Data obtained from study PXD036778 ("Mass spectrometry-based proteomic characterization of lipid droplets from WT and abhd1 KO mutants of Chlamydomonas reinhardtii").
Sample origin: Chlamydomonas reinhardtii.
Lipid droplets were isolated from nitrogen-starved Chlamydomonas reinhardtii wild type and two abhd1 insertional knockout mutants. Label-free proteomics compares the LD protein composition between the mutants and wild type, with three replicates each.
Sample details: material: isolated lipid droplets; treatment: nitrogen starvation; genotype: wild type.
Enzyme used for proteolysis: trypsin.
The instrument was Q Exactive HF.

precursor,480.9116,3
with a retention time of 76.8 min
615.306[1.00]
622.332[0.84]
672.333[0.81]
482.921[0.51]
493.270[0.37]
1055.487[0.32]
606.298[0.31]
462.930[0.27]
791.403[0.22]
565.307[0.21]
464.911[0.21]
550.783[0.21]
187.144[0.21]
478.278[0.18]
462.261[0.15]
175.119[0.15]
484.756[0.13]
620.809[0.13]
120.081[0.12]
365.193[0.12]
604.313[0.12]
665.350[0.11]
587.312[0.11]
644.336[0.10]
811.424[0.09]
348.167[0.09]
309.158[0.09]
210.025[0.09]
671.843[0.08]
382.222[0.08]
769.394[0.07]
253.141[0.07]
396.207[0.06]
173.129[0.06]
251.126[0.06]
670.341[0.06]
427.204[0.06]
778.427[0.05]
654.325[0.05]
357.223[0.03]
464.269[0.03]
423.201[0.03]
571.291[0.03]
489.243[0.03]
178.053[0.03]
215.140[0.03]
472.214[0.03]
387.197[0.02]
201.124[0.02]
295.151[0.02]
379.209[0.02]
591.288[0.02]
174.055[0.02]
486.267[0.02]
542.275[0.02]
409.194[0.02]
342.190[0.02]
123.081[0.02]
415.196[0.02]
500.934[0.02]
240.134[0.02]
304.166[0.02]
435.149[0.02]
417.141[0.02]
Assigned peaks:
imm(F)	120.081
a2	173.129
y1	175.119
b2	201.124
LW(+3.99) internal	304.166
y2-NH3	348.167
b3	357.223
y2	365.193
REE internal	415.196
REEG internal	472.214
y3	478.278
b4	486.267
y4	565.307
a5	587.312
y5-H2O	604.313
b5	615.306
y10++	620.809
y5	622.332
a6	644.336
b6-H2O	654.325
y11++	670.341
b6	672.333
y6	769.394
Leading candidate: TVREEGFGSLW(+3.99)R
Match probability: 90%
Mods: oxidation to kynurenine on W11
Chemical formula: C63H97N19O20
Theoretical neutral mass: 1439.7157 Da
Precursor error: -1.9 ppm
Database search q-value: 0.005
From protein: ADP,ATP carrier protein (ABT, P27080)
Location: 62-73
Order not fixed by the main ion series: none